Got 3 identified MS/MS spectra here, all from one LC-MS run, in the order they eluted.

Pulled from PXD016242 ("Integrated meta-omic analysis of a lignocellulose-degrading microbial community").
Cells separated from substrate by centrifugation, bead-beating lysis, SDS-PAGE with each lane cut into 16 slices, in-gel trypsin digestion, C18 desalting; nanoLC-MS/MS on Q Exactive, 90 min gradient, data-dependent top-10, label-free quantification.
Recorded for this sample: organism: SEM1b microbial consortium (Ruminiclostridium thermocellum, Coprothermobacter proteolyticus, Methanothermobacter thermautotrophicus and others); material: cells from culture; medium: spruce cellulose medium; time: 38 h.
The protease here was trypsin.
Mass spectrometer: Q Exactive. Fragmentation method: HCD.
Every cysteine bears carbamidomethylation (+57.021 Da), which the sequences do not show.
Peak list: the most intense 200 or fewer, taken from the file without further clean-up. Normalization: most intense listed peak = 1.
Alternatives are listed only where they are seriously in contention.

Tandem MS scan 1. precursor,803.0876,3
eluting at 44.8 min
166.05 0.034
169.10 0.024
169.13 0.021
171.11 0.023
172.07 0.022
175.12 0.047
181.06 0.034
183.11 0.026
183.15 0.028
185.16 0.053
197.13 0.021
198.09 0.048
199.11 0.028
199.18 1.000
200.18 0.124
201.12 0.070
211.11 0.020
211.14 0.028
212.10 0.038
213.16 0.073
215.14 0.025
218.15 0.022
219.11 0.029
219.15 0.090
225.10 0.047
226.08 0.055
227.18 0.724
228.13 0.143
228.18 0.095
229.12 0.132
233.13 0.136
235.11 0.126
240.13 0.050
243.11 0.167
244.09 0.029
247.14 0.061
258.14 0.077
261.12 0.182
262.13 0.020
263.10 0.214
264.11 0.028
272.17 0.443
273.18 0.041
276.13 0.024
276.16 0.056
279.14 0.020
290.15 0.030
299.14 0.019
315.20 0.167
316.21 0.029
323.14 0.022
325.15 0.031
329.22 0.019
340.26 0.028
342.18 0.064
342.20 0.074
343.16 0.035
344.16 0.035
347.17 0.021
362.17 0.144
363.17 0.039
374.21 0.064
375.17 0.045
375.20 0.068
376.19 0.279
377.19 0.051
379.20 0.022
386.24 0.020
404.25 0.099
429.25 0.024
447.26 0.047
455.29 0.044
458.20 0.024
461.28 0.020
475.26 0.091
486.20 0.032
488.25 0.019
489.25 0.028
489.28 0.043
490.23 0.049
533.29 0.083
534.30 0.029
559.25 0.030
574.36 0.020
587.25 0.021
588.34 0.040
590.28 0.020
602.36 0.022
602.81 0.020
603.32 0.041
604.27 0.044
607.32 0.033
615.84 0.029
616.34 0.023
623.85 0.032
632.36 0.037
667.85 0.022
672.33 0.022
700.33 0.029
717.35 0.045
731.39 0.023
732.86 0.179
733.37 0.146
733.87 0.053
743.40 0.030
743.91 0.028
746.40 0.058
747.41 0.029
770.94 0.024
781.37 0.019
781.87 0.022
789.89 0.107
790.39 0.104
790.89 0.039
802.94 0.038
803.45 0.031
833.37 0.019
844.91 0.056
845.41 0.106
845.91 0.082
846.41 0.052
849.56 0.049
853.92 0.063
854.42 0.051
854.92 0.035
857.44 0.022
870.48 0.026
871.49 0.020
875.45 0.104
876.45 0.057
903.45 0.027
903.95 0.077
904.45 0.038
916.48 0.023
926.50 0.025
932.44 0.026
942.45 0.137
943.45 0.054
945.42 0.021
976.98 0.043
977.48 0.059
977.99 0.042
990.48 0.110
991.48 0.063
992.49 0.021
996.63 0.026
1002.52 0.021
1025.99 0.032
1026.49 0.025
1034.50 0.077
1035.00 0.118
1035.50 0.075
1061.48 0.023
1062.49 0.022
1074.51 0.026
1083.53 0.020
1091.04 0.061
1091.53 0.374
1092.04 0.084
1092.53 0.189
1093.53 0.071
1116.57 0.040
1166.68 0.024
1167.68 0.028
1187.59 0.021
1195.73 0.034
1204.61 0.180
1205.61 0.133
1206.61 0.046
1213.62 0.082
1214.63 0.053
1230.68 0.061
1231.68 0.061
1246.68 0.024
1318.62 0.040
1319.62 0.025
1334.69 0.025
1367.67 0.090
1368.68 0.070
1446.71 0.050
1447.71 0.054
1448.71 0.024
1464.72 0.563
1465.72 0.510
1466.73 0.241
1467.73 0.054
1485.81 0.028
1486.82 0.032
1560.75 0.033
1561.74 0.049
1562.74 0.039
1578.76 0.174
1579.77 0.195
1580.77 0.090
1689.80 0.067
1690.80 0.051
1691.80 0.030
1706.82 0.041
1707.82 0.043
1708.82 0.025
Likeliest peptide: LLLDFVQNPYLTDENVEKEK, very high
Protein match: M16 family peptidase (Cst_c21890, L7VUB3) | Stretches of unproven order: E19-K20
Labelled peaks: 276.16 (y2), 404.25 (y3), 533.29 (y4), 632.36 (y5), 746.40 (y6), 875.45 (y7), 990.48 (y8), 1091.53 (y9), 1204.61 (y10), 602.81 (y10^2+), 1367.67 (y11), 1464.72 (y12), 732.86 (y12^2+), 1578.76 (y13), 789.89 (y13^2+), 1706.82 (y14), 853.92 (y14^2+), 903.45 (y15^2+), 976.98 (y16^2+), 1034.50 (y17^2+), 1091.04 (y18^2+), 227.18 (b2), 340.26 (b3), 455.29 (b4), 602.36 (b5), 258.14 (y2-18), 386.24 (y3-18), 857.44 (y7-18), 1187.59 (y10-17), 1446.71 (y12-18), 1447.71 (y12-17), 1560.75 (y13-18), 1561.74 (y13-17), 781.37 (y13-17^2+), 1689.80 (y14-17), 844.91 (y14-18^2+), 845.41 (y14-17^2+), 1025.99 (y17-17^2+), 926.50 (b8-17), 199.18 (a2), 574.36 (a5), 197.13 (int(LT-18)), 201.12 (int(LD-28)), 212.10 (int(NP)), 215.14 (int(LT)), 219.15 (int(FV-28)), 226.08 (int(EN-18)), 228.13 (int(VQ)), 229.12 (int(LD)), 233.13 (int(PY-28)), 235.11 (int(DF-28)), 243.11 (int(QN)), 244.09 (int(EN)), 247.14 (int(FV)), 261.12 (int(PY)), 263.10 (int(DF)), 325.15 (int(ENV-18)), 342.18 (int(VQN)), 342.20 (int(LLD)), 343.16 (int(ENV)), 362.17 (int(DFV)), 374.21 (int(PYL)), 375.17 (int(NPY)), 375.20 (int(FVQ)), 376.19 (int(LDF)), 475.26 (int(LDFV)), 488.25 (int(NPYL)), 489.25 (int(FVQN)), 490.23 (int(DFVQ)), 590.28 (int(PYLTD)), 200.18 (a2 M+1), 228.18 (b2 M+1), 262.13 (int(PY) M+1), 264.11 (int(DF) M+1), 363.17 (int(DFV) M+1), 377.19 (int(LDF) M+1), 534.30 (y4 M+1), 733.37 (y12^2+ M+1), 733.87 (y12^2+ M+2), 747.41 (y6 M+1), 781.87 (y13-17^2+ M+1), 790.39 (y13^2+ M+1), 790.89 (y13^2+ M+2), 845.91 (y14-17^2+ M+1), 846.41 (y14-17^2+ M+2), 854.42 (y14^2+ M+1), 854.92 (y14^2+ M+2), 876.45 (y7 M+1), 977.48 (y16^2+ M+1), 977.99 (y16^2+ M+2), 991.48 (y8 M+1), 992.49 (y8 M+2), 1026.49 (y17-17^2+ M+1), 1035.00 (y17^2+ M+1), 1035.50 (y17^2+ M+2), 1092.53 (y9 M+1), 1093.53 (y9 M+2), 1205.61 (y10 M+1), 1206.61 (y10 M+2), 1368.68 (y11 M+1), 1448.71 (y12-17 M+1), 1465.72 (y12 M+1), 1466.73 (y12 M+2), 1467.73 (y12 M+3), 1562.74 (y13-17 M+1), 1579.77 (y13 M+1), 1580.77 (y13 M+2), 1690.80 (y14-17 M+1), 1691.80 (y14-17 M+2), 1707.82 (y14 M+1), 1708.82 (y14 M+2)
Probably co-isolated: VLIKPNLAFQAPPESFAVVDPR/3 at m/z 803.45, with 175.12 (y1), 213.16 (b2), 272.17 (y2), 849.56 (b8), 996.63 (b9), 1116.57 (y10), 1213.62 (y11)

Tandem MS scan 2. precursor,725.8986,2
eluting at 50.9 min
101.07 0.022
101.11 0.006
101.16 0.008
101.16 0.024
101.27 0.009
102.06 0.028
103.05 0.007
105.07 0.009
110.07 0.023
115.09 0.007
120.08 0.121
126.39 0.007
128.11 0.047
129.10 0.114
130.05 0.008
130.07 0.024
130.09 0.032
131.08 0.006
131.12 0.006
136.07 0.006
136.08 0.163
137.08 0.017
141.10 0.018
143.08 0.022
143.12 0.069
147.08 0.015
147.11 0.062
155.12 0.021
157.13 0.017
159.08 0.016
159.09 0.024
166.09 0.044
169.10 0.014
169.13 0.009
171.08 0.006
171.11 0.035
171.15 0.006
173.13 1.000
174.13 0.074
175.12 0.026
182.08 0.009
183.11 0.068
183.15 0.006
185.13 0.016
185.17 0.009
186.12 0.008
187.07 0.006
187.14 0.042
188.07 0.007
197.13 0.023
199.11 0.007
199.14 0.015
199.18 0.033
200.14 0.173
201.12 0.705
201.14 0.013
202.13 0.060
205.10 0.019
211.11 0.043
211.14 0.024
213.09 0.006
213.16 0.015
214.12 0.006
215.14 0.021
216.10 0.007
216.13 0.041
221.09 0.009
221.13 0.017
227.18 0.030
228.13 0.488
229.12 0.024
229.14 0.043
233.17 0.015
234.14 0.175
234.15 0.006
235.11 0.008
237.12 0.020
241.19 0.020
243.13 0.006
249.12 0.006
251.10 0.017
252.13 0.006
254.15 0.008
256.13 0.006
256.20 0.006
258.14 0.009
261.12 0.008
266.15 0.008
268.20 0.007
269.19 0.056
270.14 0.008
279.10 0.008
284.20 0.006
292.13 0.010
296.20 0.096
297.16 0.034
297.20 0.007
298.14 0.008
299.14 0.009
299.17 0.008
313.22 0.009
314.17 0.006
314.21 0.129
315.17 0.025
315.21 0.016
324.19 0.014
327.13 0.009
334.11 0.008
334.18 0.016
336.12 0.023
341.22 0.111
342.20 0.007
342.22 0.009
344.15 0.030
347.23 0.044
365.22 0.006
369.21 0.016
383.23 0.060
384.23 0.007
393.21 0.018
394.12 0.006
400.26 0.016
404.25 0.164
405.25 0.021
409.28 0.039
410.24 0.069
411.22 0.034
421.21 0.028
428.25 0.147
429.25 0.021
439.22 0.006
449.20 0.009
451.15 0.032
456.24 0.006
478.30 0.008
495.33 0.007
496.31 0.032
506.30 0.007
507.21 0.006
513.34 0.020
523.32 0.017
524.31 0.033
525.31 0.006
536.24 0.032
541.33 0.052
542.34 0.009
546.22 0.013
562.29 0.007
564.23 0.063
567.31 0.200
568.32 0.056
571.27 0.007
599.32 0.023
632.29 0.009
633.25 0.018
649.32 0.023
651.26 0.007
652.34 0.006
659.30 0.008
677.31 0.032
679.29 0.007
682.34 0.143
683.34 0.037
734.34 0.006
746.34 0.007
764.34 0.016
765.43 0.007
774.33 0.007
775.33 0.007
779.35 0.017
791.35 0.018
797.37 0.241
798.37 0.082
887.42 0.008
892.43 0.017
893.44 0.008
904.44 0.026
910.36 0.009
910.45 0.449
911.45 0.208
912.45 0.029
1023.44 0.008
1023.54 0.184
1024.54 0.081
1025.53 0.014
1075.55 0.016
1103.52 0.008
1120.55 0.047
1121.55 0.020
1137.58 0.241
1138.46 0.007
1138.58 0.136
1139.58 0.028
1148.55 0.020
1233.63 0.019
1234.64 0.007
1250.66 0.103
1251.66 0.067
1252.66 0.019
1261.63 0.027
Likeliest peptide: SIINILDDYGLSK, very high
Protein match: ATP phosphoribosyltransferase regulatory subunit (hisZ, A3DJE9) | Stretches of unproven order: S1-I2
Labelled peaks: 147.11 (y1), 234.14 (y2), 347.23 (y3), 404.25 (y4), 567.31 (y5), 682.34 (y6), 797.37 (y7), 910.45 (y8), 1023.54 (y9), 1137.58 (y10), 1250.66 (y11), 201.12 (b2), 314.21 (b3), 428.25 (b4), 541.33 (b5), 129.10 (y1-18), 130.09 (y1-17), 216.13 (y2-18), 779.35 (y7-18), 892.43 (y8-18), 1120.55 (y10-17), 1233.63 (y11-17), 183.11 (b2-18), 296.20 (b3-18), 410.24 (b4-18), 411.22 (b4-17), 523.32 (b5-18), 524.31 (b5-17), 173.13 (a2), 400.26 (a4), 513.34 (a5), 143.12 (int(GL-28)), 171.11 (int(GL)), 199.18 (int(II-28)), 200.14 (int(IN-28)), 221.09 (int(YG)), 227.18 (int(II)), 228.13 (int(IN)), 229.12 (int(LD)), 251.10 (int(DY-28)), 258.14 (int(GLS)), 279.10 (int(DY)), 334.18 (int(YGL)), 336.12 (int(DYG)), 341.22 (int(IIN)), 342.20 (int(ILD)), 344.15 (int(LDD)), 394.12 (int(DDY)), 421.21 (int(YGLS)), 449.20 (int(DYGL)), 451.15 (int(DDYG)), 456.24 (int(NILD)), 507.21 (int(LDDY)), 101.11 (imm K), 136.08 (imm Y), 137.08 (imm Y M+1), 174.13 (a2 M+1), 201.14 (int(IN-28) M+1), 202.13 (b2 M+1), 229.14 (int(IN) M+1), 297.20 (b3-18 M+1), 315.21 (b3 M+1), 342.22 (int(IIN) M+1), 405.25 (y4 M+1), 429.25 (b4 M+1), 525.31 (b5-17 M+1), 542.34 (b5 M+1), 568.32 (y5 M+1), 683.34 (y6 M+1), 798.37 (y7 M+1), 893.44 (y8-18 M+1), 911.45 (y8 M+1), 912.45 (y8 M+2), 1024.54 (y9 M+1), 1121.55 (y10-17 M+1), 1138.58 (y10 M+1), 1139.58 (y10 M+2), 1234.64 (y11-17 M+1), 1251.66 (y11 M+1), 1252.66 (y11 M+2)

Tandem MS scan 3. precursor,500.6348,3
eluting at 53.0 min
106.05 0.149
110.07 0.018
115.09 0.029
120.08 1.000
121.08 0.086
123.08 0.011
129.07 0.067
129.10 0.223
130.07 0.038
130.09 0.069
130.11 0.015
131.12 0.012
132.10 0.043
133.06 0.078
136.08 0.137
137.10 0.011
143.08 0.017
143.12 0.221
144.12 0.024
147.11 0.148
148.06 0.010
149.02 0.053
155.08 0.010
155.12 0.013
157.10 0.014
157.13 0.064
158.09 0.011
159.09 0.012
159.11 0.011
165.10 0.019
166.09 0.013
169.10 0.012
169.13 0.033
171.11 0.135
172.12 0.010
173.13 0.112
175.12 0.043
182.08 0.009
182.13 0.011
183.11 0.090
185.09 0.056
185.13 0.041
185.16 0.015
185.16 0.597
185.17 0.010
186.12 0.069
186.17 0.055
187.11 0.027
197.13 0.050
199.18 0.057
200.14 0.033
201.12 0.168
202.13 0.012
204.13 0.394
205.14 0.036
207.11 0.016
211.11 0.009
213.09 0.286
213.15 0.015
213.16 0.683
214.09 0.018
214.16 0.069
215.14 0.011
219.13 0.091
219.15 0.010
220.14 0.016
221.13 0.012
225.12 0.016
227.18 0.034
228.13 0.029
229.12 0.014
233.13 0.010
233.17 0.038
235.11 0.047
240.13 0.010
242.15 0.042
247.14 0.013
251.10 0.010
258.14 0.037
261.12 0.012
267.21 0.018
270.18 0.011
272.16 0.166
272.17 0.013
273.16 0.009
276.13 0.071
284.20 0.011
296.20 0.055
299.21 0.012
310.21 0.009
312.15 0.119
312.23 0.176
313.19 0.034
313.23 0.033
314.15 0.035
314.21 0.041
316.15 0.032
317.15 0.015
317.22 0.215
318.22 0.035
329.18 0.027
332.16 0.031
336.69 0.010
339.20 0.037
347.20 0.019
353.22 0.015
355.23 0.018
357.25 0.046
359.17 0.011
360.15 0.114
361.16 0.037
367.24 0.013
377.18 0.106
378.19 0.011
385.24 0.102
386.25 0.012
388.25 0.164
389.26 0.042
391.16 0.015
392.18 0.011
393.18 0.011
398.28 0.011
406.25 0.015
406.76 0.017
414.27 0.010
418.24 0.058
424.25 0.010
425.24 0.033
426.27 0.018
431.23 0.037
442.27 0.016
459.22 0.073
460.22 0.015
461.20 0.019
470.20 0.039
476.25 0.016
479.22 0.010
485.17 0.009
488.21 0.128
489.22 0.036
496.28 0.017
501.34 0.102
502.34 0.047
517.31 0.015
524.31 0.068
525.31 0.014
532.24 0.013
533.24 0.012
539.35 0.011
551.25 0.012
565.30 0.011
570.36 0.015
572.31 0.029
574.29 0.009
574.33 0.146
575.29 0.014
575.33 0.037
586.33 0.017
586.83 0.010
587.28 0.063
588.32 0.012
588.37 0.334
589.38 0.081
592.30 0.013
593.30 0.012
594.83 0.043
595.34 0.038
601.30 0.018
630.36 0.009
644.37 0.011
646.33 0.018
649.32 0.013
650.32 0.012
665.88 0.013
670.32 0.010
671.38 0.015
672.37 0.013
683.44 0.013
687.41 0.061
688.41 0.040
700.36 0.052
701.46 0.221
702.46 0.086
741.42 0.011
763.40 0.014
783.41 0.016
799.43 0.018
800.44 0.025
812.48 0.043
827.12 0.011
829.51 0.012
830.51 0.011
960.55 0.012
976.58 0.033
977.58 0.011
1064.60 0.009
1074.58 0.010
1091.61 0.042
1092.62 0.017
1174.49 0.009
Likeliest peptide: VIVPDFQLSLAIGK, very high
Protein match: Transcription termination/antitermination protein NusA (nusA, L7VMW8) | Stretches of unproven order: V1-I2, S9-L10
Labelled peaks: 147.11 (y1), 204.13 (y2), 317.22 (y3), 159.11 (y3^2+), 388.25 (y4), 588.37 (y6), 701.46 (y7), 829.51 (y8), 976.58 (y9), 1091.61 (y10), 594.83 (y11^2+), 644.37 (y12^2+), 213.16 (b2), 312.23 (b3), 524.31 (b5), 671.38 (b6), 799.43 (b7), 129.10 (y1-18), 130.09 (y1-17), 186.12 (y2-18), 187.11 (y2-17), 299.21 (y3-18), 570.36 (y6-18), 683.44 (y7-18), 812.48 (y8-17), 406.25 (y8-18^2+), 1074.58 (y10-17), 586.33 (y11-17^2+), 185.16 (a2), 143.12 (int(IG-28)), 157.13 (int(LA-28)), 169.13 (int(VP-28)), 171.11 (int(IG)), 173.13 (int(LS-28)), 183.11 (int(LS-18)), 185.09 (int(PD-28)), 185.13 (int(LA)), 197.13 (int(VP)), 201.12 (int(LS)), 213.09 (int(PD)), 242.15 (int(QL)), 272.16 (int(SLA)), 276.13 (int(FQ)), 296.20 (int(LSL-18)), 310.21 (int(IVP)), 312.15 (int(VPD)), 314.21 (int(LSL)), 329.18 (int(QLS)), 355.23 (int(LAIG)), 360.15 (int(PDF)), 385.24 (int(LSLA)), 391.16 (int(DFQ)), 425.24 (int(IVPD)), 442.27 (int(QLSL)), 459.22 (int(VPDF)), 476.25 (int(FQLS)), 488.21 (int(PDFQ)), 601.30 (int(PDFQL)), 120.08 (imm F), 121.08 (imm F M+1), 130.11 (y1-18 M+1), 144.12 (int(IG-28) M+1), 172.12 (int(IG) M+1), 186.17 (a2 M+1), 202.13 (int(LS) M+1), 205.14 (y2 M+1), 214.09 (int(PD) M+1), 214.16 (b2 M+1), 273.16 (int(SLA) M+1), 313.23 (b3 M+1), 318.22 (y3 M+1), 361.16 (int(PDF) M+1), 386.25 (int(LSLA) M+1), 389.26 (y4 M+1), 489.22 (int(PDFQ) M+1), 525.31 (b5 M+1), 586.83 (y11-17^2+ M+1), 589.38 (y6 M+1), 595.34 (y11^2+ M+1), 702.46 (y7 M+1), 830.51 (y8 M+1), 977.58 (y9 M+1), 1092.62 (y10 M+1)